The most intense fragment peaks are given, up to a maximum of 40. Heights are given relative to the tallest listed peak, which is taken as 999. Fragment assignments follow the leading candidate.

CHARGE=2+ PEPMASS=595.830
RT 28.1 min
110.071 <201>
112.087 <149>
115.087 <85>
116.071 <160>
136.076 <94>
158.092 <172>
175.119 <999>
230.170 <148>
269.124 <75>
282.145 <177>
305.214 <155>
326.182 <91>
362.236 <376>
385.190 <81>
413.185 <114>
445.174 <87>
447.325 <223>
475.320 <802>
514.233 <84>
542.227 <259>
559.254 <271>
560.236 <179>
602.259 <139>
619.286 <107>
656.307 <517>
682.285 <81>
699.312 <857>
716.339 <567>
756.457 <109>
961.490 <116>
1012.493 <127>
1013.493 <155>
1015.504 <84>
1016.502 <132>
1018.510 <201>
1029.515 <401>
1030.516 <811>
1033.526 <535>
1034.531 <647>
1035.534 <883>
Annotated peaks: 175.119 [y1], 619.286 [y5], 716.339 [y6], 362.236 [b1], 475.320 [b2], 756.457 [b5], 158.092 [y1-NH3], 602.259 [y5-NH3], 699.312 [y6-NH3], 447.325 [a2], 282.145 [internal-PPS], 413.185 [internal-PPSM], 445.174 [internal-PSME], 542.227 [internal-PPSME], 112.087 [imm. R-NH3], 305.214 [cleaved tag]
Putative peptide: [TMTpro]-GLPPSMER (very high, 99%)
PTMs: a TMTpro tag on the N-terminus
Molecular formula: C45[13C]7H88N12[15N]2O15S
Share of listed intensity explained: 46%
Observed mass: 1189.645 Da
Stretches of unproven order: P4-S5, M6-E7

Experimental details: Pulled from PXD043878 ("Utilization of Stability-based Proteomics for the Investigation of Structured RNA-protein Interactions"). The analysed material came from Homo sapiens. The sample: strain: LNCaP; material: nuclear lysate. The protease here was trypsin. Tandem mass spectra were obtained on Orbitrap Exploris 480 by means of HCD fragmentation.